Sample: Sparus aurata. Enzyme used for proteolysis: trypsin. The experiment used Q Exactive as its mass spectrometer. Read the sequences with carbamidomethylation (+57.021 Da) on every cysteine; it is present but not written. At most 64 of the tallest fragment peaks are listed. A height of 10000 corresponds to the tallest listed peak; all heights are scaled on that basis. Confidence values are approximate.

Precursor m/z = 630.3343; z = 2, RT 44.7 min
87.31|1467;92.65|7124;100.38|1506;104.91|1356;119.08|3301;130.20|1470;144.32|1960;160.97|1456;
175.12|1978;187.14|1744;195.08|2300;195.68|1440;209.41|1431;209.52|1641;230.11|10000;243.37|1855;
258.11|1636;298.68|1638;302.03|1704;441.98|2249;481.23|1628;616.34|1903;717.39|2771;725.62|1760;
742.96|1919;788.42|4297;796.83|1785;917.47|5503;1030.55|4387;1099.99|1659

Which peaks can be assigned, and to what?
175.12 is y1 | 616.34 is y5 | 717.39 is y6 | 788.42 is y7 | 917.47 is y8 | 1030.55 is y9 | 230.11 is b2 | 258.11 is int(QE)

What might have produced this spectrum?
- TQLEATAQELR | 99%

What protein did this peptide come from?
Apolipoprotein Eb (apoeb, A0A2R2UKZ3), residues 228 to 238.

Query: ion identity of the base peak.
mz=230.11; ion=b2; description=the first 2 residues (TQ), charge 1+

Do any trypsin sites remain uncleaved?
The peptide contains none.

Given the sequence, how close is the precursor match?
Calculation gives m/z 630.3331, hence an error of +1.8 ppm.